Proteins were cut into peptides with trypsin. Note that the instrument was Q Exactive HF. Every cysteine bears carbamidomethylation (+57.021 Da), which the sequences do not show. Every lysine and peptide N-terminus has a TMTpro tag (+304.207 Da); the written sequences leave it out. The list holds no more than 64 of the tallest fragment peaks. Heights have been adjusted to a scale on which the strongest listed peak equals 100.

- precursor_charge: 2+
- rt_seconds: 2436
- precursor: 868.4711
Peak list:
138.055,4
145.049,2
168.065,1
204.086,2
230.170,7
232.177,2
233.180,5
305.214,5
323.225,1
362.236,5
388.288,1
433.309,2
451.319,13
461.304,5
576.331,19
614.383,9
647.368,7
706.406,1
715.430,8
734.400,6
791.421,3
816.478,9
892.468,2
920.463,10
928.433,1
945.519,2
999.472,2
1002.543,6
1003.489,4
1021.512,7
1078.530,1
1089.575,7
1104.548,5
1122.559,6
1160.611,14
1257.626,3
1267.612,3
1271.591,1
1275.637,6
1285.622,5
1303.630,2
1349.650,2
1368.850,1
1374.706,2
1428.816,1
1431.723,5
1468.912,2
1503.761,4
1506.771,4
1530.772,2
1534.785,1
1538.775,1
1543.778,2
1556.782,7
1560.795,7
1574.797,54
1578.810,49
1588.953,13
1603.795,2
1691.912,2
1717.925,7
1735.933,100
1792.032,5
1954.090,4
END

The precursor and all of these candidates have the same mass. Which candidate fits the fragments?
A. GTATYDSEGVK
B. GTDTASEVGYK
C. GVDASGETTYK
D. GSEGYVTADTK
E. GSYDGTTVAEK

C fits best. Matched b and y ion counts: 4 for A, 6 for B, 20 for C, 4 for D and 4 for E.

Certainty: 0.99
Interpreted peaks: parent = 1735.933; b3 = 576.331; y8 = 1160.611; y1 = 451.319; b7 = 920.463; y4 = 816.478; y2 = 614.383; y3 = 715.430; y7 = 1089.575; b8 = 1021.512; b4 = 647.368; b9 = 1122.559; y6 = 1002.543; b5 = 734.400; y9 = 1275.637; b1 = 362.236; cleaved tag = 305.214; b2 = 461.304; b10 = 1285.622; b9-H2O = 1104.548; b10-H2O = 1267.612; b6 = 791.421; y9-H2O = 1257.626; a2 = 433.309; y5 = 945.519; a7 = 892.468; y10 = 1374.706; a5 = 706.406